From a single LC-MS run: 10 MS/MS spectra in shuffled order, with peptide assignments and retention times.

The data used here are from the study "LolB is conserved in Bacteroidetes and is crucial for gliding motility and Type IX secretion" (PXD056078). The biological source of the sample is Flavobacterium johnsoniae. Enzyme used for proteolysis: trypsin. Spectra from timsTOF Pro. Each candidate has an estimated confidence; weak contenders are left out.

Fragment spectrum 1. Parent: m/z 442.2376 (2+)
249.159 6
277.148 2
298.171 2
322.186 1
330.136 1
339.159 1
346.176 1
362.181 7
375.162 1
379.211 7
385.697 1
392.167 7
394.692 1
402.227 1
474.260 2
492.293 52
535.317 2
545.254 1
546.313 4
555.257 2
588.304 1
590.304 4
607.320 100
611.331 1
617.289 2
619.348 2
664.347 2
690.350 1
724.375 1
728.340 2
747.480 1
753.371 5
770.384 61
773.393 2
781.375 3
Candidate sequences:
  LYDLGFR (prob. 0.99)
Annotation:
y2	322.186
y3	379.211
y4	492.293
y5	607.320
y6	770.384
y6²⁺	385.697
y3-NH3	362.181
a2	249.159
Eluted at 35.4 min

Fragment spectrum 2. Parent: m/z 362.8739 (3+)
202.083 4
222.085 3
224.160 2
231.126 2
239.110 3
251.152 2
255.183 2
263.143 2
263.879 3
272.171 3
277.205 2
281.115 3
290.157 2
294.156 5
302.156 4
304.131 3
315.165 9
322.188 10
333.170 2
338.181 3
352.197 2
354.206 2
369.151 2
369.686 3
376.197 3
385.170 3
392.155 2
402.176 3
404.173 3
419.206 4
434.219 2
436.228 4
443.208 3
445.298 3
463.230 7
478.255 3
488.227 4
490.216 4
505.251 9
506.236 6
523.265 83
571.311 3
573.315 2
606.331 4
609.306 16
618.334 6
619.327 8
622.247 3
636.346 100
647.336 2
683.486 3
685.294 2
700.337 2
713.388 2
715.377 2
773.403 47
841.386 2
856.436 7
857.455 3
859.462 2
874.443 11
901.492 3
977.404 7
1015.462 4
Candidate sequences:
  IVTHISNFR (prob. 0.99)
Annotation:
y2	322.188
y3	436.228
y4	523.265
y5	636.346
y6	773.403
y7	874.443
y3-NH3	419.206
y4-H2O	505.251
y4-NH3	506.236
y5-H2O	618.334
y5-NH3	619.327
y7-H2O	856.436
y8-H2O²⁺	478.255
int(SN)	202.083
int(HI)	251.152
int(ISN)	315.165
int(VTH)	338.181
int(THI)	352.197
Eluted at 21.6 min

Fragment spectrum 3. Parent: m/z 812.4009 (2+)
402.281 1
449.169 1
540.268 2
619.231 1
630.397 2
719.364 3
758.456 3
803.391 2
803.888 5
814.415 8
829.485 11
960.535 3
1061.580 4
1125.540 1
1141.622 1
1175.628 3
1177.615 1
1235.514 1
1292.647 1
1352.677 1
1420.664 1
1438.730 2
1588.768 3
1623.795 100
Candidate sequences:
  ADFDNTMAQEVVRK (prob. 0.99)
Annotation:
y3	402.281
y5	630.397
y6	758.456
y7	829.485
y8	960.535
y9	1061.580
y10	1175.628
y12²⁺	719.364
b4	449.169
p-H2O²⁺	803.391
p-NH3²⁺	803.888
p	1623.795
Eluted at 28.0 min

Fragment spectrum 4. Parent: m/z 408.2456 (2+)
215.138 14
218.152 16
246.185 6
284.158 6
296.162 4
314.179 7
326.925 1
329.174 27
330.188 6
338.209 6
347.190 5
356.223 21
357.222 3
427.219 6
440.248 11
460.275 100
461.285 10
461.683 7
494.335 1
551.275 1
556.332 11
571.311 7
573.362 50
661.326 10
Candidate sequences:
  ELLLEAK (prob. 0.90)
Annotation:
y2	218.152
y3	347.190
y4	460.275
y5	573.362
b3	356.223
y5-NH3	556.332
b3-H2O	338.209
a2	215.138
Eluted at 28.7 min

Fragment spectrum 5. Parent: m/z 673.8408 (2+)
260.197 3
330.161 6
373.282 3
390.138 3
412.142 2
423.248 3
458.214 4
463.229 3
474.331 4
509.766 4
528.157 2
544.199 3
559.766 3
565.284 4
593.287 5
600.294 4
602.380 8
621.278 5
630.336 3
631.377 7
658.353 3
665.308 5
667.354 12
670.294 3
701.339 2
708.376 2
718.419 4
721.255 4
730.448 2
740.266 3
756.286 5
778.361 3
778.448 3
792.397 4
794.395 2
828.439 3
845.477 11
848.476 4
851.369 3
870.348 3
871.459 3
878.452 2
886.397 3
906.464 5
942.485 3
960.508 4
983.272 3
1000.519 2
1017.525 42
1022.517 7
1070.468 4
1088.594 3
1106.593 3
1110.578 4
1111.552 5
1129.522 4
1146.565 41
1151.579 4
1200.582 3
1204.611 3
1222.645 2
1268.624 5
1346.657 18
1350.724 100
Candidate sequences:
  SIEGDQDQTLIK (prob. 0.99)
Annotation:
y2	260.197
y3	373.282
y4	474.331
y5	602.380
y7	845.477
y7²⁺	423.248
y8	960.508
y9	1017.525
y10	1146.565
y11²⁺	630.336
b3	330.161
b11	1200.582
y7-NH3	828.439
y8-H2O	942.485
y10-NH3	1129.522
b10-NH3	1070.468
Eluted at 24.9 min

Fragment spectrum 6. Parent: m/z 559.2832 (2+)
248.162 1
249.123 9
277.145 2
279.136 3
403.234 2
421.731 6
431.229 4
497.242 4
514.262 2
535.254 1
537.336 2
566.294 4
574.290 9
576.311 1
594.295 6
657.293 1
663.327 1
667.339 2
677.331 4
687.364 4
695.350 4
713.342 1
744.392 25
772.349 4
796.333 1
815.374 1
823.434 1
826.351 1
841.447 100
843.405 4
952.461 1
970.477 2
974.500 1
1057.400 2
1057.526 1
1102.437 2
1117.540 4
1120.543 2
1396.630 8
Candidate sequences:
  FEPGLYYTK (prob. 0.99)
Annotation:
y2	248.162
y4	574.290
y5	687.364
y6	744.392
y7	841.447
y8	970.477
y4-NH3²⁺	279.136
y7-H2O	823.434
y8-H2O	952.461
a2	249.123
int(PGLY)	431.229
int(GLYY)	497.242
int(PGLYY)	594.295
Eluted at 30.7 min

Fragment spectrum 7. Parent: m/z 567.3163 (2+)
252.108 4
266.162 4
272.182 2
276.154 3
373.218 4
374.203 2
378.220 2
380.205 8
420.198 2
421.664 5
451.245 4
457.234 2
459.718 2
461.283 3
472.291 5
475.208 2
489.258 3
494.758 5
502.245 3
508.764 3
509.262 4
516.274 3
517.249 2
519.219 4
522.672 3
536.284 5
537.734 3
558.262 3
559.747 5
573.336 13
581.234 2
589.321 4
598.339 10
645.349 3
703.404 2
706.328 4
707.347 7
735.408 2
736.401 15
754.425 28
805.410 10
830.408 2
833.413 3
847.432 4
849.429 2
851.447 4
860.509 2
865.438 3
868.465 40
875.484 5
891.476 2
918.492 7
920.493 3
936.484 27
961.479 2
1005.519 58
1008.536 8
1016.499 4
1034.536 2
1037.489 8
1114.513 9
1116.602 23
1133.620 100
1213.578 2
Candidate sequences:
  KHNGVFYLR (prob. 0.99)
Annotation:
y4	598.339
y6	754.425
y7	868.465
y8	1005.519
b2	266.162
b3	380.205
b5	536.284
y7-NH3	851.447
y8-NH3²⁺	494.758
b4-NH3	420.198
p	1133.620
Eluted at 20.7 min

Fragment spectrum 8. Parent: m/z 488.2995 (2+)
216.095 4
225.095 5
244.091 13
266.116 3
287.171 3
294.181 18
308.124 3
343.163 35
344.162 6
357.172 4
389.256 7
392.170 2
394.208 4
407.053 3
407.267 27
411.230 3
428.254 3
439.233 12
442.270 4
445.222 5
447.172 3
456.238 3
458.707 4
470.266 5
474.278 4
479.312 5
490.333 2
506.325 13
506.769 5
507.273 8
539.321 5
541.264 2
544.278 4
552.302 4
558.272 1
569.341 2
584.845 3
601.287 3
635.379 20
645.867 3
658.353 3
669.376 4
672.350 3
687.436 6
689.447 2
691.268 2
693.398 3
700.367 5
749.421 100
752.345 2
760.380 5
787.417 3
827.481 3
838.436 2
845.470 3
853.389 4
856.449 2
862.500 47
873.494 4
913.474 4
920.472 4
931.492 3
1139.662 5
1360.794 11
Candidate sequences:
  LLNEVIFK (prob. 0.99)
Annotation:
y2	294.181
y3	407.267
y4	506.325
y5	635.379
y6	749.421
y7	862.500
b4	470.266
y3-H2O	389.256
y7-NH3	845.470
b5-NH3	552.302
a4	442.270
int(NE)	244.091
int(NEV)	343.163
Eluted at 38.8 min

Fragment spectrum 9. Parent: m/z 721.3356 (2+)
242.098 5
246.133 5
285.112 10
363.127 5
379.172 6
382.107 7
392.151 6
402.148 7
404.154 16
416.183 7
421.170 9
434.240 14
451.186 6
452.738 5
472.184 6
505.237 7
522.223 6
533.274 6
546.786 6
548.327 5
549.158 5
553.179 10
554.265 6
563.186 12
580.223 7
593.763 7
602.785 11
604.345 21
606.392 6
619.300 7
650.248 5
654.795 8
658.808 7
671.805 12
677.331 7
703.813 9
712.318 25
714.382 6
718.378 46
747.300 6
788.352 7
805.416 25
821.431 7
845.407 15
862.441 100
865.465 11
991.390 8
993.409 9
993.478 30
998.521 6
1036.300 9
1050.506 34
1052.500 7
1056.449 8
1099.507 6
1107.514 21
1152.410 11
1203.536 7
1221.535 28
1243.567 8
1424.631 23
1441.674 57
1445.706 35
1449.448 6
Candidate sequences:
  GYNGGMGSNGLTSAR (prob. 0.90)
Annotation:
y4	434.240
y6	604.345
y7	718.378
y8	805.416
y9	862.441
y10	993.478
y11	1050.506
y12	1107.514
y12²⁺	554.265
b4	392.151
b6	580.223
y9-NH3	845.407
y13-H2O	1203.536
b6-NH3	563.186
b11-NH3	991.390
p-H2O²⁺	712.318
Eluted at 20.5 min

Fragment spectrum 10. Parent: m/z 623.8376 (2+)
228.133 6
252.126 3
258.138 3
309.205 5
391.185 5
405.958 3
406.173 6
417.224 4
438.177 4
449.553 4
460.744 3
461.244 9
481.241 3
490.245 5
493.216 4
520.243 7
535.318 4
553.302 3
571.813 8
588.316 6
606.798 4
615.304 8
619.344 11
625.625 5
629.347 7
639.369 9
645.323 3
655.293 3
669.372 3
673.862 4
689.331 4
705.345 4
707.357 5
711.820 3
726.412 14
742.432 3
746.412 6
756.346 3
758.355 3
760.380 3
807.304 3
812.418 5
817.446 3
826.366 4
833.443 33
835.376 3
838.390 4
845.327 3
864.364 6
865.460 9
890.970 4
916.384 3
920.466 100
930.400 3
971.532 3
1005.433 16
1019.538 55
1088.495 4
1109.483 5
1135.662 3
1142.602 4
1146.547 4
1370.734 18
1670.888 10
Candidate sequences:
  NLVSPFVVDEK (prob. 0.99)
Annotation:
y3	391.185
y4	490.245
y7	833.443
y7²⁺	417.224
y8	920.466
y8²⁺	460.744
y9	1019.538
b2	228.133
b9	971.532
Eluted at 39.1 min